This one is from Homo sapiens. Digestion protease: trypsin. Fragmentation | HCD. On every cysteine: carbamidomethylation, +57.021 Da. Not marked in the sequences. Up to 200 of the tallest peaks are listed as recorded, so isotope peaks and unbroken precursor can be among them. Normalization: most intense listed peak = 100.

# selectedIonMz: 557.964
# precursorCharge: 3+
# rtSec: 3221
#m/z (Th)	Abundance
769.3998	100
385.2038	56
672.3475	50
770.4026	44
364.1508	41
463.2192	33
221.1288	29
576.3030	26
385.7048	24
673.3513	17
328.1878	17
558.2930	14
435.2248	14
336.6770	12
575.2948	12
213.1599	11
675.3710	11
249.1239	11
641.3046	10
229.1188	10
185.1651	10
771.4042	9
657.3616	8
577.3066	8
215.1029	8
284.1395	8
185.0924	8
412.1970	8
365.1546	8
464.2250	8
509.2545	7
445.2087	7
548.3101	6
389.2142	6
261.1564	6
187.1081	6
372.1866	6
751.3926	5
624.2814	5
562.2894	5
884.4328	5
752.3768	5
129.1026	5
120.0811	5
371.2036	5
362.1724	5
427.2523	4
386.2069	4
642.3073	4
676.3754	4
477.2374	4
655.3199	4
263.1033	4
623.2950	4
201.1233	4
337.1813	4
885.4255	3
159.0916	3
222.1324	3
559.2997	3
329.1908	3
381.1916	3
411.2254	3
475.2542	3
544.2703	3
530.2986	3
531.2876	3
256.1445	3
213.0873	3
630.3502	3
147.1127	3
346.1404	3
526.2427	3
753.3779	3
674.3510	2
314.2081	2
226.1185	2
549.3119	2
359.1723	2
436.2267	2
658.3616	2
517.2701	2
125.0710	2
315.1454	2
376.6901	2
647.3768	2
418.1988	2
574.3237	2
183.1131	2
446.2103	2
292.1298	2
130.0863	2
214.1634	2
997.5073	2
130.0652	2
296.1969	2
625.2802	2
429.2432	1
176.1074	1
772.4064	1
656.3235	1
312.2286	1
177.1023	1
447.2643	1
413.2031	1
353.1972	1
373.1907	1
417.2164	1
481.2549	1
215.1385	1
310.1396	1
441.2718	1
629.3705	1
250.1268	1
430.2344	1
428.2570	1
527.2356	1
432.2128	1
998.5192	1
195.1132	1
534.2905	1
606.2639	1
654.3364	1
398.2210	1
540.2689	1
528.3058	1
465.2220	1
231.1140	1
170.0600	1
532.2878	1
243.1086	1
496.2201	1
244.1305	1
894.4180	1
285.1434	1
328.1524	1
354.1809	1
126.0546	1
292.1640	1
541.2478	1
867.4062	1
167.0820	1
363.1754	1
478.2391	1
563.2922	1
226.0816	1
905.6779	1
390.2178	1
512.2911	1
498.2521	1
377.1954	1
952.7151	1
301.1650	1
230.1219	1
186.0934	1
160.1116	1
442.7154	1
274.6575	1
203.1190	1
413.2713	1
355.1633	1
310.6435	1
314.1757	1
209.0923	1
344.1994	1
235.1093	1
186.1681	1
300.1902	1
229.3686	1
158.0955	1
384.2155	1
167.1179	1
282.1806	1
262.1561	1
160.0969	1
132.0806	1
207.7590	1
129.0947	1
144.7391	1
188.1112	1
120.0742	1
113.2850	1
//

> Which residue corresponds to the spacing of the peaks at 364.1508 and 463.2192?
The observed gap, 99.0684, agrees with the residue mass of valine (V), 99.0684.

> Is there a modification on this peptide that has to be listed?
No.

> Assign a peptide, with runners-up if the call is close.
TFDVIVIDPPWQNK (prob. 0.99)

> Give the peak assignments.
- 120.0811: F immonium
- 129.1026: y1-18
- 130.0863: y1-17
- 147.1127: y1
- 159.0916: W immonium
- 160.0969: W immonium 13C
- 185.0924: int DP-28
- 185.1651: int VI-28
- 186.0934: int DP-28 13C
- 186.1681: int VI-28 13C
- 187.1081: int DV-28
- 188.1112: int DV-28 13C
- 195.1132: y3^2
- 201.1233: int ID-28
- 213.0873: int DP
- 213.1599: int VI
- 214.1634: int VI 13C
- 215.1029: int DV
- 221.1288: a2
- 222.1324: a2 13C
- 229.1188: int ID
- 230.1219: int ID 13C
- 231.1140: b2-18
- 235.1093: int FD-28
- 243.1086: int QN
- 244.1305: y2-17
- 249.1239: b2
- 250.1268: b2 13C
- 256.1445: int PW-28
- 261.1564: y2
- 263.1033: int FD
- 284.1395: int PW
- 285.1434: int PW 13C
- 310.1396: int DPP
- 312.2286: int VIV
- 315.1454: int WQ
- 328.1878: int DVI
- 329.1908: int DVI 13C
- 336.6770: y5^2
- 337.1813: y5^2 13C
- 346.1404: b3-18
- 362.1724: int FDV
- 363.1754: int FDV 13C
- 364.1508: b3
- 365.1546: b3 13C
- 371.2036: y3-18
- 372.1866: y3-17
- 373.1907: y3-17 13C
- 376.6901: y6-17^2
- 377.1954: y6-17^2 13C
- 381.1916: int PPW
- 385.2038: y6^2
- 385.7048: y6^2 13C
- 386.2069: y6^2 13C2
- 389.2142: y3
- 390.2178: y3 13C
- 412.1970: int PWQ
- 413.2031: int PWQ 13C
- 427.2523: int DVIV
- 428.2570: int DVIV 13C
- 435.2248: a4
- 436.2267: a4 13C
- 441.2718: int IVID
- 442.7154: y7^2
- 445.2087: b4-18
- 446.2103: b4-18 13C
- 463.2192: b4
- 464.2250: b4 13C
- 475.2542: int FDVI
- 496.2201: int DPPW
- 509.2545: int PPWQ
- 526.2427: int PWQN
- 548.3101: a5
- 549.3119: a5 13C
- 575.2948: y4
- 576.3030: b5
- 577.3066: b5 13C
- 623.2950: int PPWQN
- 647.3768: a6
- 655.3199: y5-17
- 656.3235: y5-17 13C
- 657.3616: b6-18
- 658.3616: b6-18 13C
- 672.3475: y5
- 673.3513: y5 13C
- 674.3510: y5 13C2
- 675.3710: b6
- 676.3754: b6 13C
- 752.3768: y6-17
- 753.3779: y6-17 13C
- 769.3998: y6
- 770.4026: y6 13C
- 771.4042: y6 13C2
- 772.4064: y6 13C3
- 867.4062: y7-17
- 884.4328: y7
- 997.5073: y8
- 998.5192: y8 13C